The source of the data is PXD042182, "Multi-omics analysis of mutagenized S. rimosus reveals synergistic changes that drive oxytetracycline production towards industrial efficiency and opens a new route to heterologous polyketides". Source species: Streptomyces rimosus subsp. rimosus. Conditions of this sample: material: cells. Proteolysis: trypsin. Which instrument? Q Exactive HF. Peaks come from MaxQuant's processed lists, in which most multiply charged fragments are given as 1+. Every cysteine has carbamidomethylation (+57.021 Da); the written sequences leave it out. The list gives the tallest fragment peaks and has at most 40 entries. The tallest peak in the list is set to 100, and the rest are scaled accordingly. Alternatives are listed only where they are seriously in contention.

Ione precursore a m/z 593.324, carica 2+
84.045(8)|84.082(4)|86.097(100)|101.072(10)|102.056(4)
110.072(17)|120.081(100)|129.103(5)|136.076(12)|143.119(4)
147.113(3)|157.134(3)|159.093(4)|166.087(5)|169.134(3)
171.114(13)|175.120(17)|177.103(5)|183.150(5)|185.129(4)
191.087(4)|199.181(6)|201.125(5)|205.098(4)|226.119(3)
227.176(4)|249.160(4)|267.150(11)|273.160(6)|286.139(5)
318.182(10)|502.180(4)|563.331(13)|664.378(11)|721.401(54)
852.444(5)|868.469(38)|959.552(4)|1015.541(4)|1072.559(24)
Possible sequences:
#1 IGFFGTGFIAR (99%)
Mods: none
Share of listed intensity explained: 74%
Cleavages seen: 7 of 10
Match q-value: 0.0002
Protein match: Alanine dehydrogenase (SRIMR7_40020, A0ABY3ZE18)
Neutral mass: 1184.633 Da
Stretches of unproven order: G7-A10
Annotated peaks:
ion	m/z
immonium L/I	86.097
immonium F	120.081
a2	143.119
int IA-CO	157.134
b2	171.114
y1	175.120
int GF-CO	177.103
int IA	185.129
int GF	205.098
b3	318.182
y5	563.331
y6	664.378
y7	721.401
y8	868.469
y9	1015.541
y10	1072.559